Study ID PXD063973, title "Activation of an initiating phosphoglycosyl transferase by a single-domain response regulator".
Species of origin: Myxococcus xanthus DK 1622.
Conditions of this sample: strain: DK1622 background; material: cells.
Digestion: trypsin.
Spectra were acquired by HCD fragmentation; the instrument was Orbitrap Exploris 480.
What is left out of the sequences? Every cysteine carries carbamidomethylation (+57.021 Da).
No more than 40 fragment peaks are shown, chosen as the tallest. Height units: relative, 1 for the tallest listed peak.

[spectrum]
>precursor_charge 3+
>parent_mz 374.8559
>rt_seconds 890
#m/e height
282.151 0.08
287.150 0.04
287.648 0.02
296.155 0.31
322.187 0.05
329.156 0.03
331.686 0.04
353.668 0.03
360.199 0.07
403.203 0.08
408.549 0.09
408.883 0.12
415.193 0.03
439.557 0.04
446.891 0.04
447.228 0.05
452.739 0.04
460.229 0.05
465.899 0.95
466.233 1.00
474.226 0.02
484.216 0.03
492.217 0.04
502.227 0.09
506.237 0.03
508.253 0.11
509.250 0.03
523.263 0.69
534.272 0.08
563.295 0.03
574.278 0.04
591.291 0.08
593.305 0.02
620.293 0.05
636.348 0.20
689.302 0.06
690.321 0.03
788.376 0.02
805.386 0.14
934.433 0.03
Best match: REESLGEFR
Confidence: 0.90
Modified residues: none
Formula: C47H75N15O17
Explained intensity: 6%
Bonds covered: 4 of 8
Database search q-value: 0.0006
From protein: UDP-N-acetylmuramate--L-alanine ligase (murC, Q1D0T1)
Residues: 272-280
Protein's organism: Myxococcus xanthus
Neutral mass: 1121.546 Da
Identified fragments:
y2	322.187
y4	508.253
b3	415.193
b4	502.227
b4-H2O	484.216